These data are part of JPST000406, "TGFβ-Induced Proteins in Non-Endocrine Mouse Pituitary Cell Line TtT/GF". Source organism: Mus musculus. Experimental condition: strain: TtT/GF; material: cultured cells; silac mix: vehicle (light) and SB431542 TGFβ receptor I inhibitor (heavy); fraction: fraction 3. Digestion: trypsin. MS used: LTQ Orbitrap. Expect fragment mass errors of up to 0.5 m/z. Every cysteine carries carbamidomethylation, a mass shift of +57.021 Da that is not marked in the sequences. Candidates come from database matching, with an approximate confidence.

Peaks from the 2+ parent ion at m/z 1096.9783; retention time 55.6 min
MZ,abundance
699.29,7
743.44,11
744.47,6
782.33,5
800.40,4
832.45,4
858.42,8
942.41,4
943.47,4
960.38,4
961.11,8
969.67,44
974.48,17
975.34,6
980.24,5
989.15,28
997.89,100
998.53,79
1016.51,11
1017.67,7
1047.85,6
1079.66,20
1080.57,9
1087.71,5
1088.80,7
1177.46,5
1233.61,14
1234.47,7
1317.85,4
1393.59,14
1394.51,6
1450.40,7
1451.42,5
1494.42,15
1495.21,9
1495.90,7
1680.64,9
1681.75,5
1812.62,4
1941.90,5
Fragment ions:
  743.44 y(6)
  858.42 y(7)
  1016.51 y(9)
  1233.61 y(11)
  1393.59 y(12)
  1680.64 y(14)
  969.67 y(16)^2+
  997.89 y(17)^2+
  699.29 b(6)
  800.40 b(7)
  960.38 b(8)
  1177.46 b(10)
  1234.47 b(11)
  1812.62 b(16)
  1941.90 b(17)
  989.15 y(17)-18^2+
  782.33 b(7)-18
  744.47 y(6) isotope
  1017.67 y(9) isotope
  1394.51 y(12) isotope
  1681.75 y(14) isotope
Likeliest peptide: VVGPCWTCGCGTDTNFEVK(+6) - firm, 99%
PTMs: a heavy SILAC label on K19
Elemental formula: C86[13C]6H139N25O31S3
Calculated mass: 2191.9432 Da
Precursor error: -0.5 ppm
Intensity explained: 58%
Bonds covered: 12 of 18
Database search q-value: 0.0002
Protein: Phospholipid scramblase 3 (Plscr3, Q9JIZ9)
Taxon: Mus musculus
Measured neutral mass: 2191.942 Da
Order not shown by the fragments: P4-C5, G9-C10, T14-F16, V18-K19